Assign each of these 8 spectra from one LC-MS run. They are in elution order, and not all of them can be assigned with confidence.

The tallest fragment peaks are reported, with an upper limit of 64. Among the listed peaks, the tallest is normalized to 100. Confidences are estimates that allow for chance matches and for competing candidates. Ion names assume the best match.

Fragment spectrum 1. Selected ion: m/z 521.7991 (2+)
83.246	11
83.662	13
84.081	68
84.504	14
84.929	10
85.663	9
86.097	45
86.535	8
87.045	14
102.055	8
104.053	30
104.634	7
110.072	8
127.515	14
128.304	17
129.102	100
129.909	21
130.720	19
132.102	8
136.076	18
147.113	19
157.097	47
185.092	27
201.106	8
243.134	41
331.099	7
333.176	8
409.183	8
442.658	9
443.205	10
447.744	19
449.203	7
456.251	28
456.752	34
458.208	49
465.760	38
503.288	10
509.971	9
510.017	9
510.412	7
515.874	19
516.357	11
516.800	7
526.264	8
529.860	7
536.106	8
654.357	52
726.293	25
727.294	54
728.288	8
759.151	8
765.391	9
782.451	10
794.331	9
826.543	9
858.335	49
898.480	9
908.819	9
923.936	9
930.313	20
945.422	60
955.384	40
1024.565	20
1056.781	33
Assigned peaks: y1 +L (132.102), b6 (654.357), b7 +K (782.451), b8^2+ +E (456.251), y2-H2O (243.134), b8-NH3^2+ (447.744), immonium K-NH3 (84.081), immonium L/I (86.097), immonium E (102.055)
Ranked matches:
1. KPNSQVKEL - 35%

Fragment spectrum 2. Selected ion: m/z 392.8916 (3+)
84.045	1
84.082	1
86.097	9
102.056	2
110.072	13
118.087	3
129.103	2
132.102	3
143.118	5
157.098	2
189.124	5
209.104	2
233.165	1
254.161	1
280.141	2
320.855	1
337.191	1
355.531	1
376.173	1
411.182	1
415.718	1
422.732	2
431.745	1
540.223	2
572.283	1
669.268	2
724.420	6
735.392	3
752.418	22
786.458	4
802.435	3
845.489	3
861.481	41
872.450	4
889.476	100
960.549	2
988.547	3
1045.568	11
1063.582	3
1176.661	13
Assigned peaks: y1 +L (132.102), y2 +G (189.124), b2 +RP (254.161), b7 (752.418), b8 +H (889.476), b9 +V (988.547), b10 +G (1045.568), b7-NH3 (735.392), b8-NH3 (872.450), a7 (724.420), a8 (861.481), a9 (960.549), parent (1176.661), internal VG-CO (129.103), internal VG (157.098), internal AH (209.104), immonium L/I (86.097), immonium H (110.072)
Ranked matches:
1. RPRPSSAHVGL - 99%
Modifications: none | Monoisotopic mass: 1175.6523 Da

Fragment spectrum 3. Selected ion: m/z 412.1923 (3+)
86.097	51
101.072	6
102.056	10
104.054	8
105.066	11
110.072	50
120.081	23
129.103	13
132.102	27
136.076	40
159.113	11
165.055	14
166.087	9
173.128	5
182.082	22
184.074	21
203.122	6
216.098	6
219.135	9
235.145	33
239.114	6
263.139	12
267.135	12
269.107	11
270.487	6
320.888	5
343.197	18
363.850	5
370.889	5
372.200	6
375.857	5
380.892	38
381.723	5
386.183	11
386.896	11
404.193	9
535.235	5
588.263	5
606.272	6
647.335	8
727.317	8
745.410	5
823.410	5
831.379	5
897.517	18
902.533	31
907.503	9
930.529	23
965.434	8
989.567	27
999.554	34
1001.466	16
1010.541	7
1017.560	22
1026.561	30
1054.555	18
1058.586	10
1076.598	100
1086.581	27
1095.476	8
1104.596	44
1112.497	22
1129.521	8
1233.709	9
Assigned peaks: y1 +F (166.087), y2 +T (267.135), y3 +H (404.193), y4 +M (535.235), y5 +A (606.272), b2 +SQ (216.098), b3 +R (372.200), b7 (831.379), y3-H2O (386.183), y5-H2O (588.263), y8-H2O (1001.466), y9-H2O (1129.521), immonium Q (101.072), immonium E (102.056), immonium M (104.054), immonium H (110.072), immonium F (120.081)
Ranked matches:
1. SQRQEAMHTF - 99%
Modifications: none | Monoisotopic mass: 1233.5561 Da

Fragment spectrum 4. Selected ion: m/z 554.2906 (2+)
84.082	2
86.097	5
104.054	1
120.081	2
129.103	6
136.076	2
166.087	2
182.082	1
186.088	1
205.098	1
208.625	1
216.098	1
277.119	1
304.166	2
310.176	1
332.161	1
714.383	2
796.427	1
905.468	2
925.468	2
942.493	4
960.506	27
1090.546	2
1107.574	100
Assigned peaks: y1 +F (166.087), b2 +GQ (186.088), b6 (714.383), b8 +VE (942.493), y2-H2O (277.119), y7-NH3 (905.468), b7-NH3 (796.427), b8-NH3 (925.468), parent (1107.574), immonium L/I (86.097), immonium F (120.081)
Ranked matches:
1. GQCRLRVEF - 90%
Modifications: none | Monoisotopic mass: 1106.5655 Da

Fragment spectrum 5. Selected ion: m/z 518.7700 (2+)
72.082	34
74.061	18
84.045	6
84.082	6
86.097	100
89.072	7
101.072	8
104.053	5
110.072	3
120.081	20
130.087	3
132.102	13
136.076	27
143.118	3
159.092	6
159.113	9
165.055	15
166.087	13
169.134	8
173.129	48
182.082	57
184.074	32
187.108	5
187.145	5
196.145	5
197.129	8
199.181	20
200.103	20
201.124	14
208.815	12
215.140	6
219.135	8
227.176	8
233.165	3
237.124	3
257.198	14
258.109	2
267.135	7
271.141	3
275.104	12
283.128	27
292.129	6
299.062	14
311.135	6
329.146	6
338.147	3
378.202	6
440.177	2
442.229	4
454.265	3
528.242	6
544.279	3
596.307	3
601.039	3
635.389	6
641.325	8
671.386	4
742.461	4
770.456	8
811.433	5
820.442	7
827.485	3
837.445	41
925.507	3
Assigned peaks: y1 +Y (182.082), y2 +T (283.128), y8 (837.445), b2 +AQ (200.103), b3 +A (271.141), b6 +GAE (528.242), b7 +I (641.325), y3-H2O (378.202), b4-NH3 (311.135), internal GAE (258.109), internal AGAE (329.146), immonium T (74.061), immonium E-H2O (84.045), immonium L/I (86.097), immonium Q (101.072), immonium Y (136.076)
Ranked matches:
1. AQAGAEILTY - 95%
Modifications: none | Monoisotopic mass: 1035.5237 Da

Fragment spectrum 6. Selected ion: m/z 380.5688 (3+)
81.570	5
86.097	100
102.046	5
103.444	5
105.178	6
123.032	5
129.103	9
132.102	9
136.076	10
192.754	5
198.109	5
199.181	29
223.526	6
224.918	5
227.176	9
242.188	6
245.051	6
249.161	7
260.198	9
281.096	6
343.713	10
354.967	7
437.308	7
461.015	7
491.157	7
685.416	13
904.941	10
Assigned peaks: none
Ranked matches: not identified

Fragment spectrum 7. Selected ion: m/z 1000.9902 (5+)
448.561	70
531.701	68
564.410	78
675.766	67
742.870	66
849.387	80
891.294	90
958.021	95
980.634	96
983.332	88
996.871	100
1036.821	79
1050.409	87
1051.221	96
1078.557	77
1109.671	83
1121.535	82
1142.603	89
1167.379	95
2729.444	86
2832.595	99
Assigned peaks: none
Ranked matches: none found

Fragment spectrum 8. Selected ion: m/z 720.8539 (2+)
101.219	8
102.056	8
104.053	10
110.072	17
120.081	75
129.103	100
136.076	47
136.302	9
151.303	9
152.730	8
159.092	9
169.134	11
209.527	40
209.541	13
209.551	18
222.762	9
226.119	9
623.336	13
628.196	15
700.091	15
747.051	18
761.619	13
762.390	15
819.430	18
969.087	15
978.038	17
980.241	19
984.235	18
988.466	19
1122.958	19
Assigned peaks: none
Ranked matches: no confident match

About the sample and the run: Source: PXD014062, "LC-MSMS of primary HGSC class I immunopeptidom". The sample material stems from Homo sapiens. Sample details: material: ovarian tumor tissue; clinical group: high-grade serous ovarian carcinoma; extract: MHC class I immunoprecipitated peptides (W6/32). Take into account that no protease digestion was applied to these peptides. Recorded on Q Exactive HF.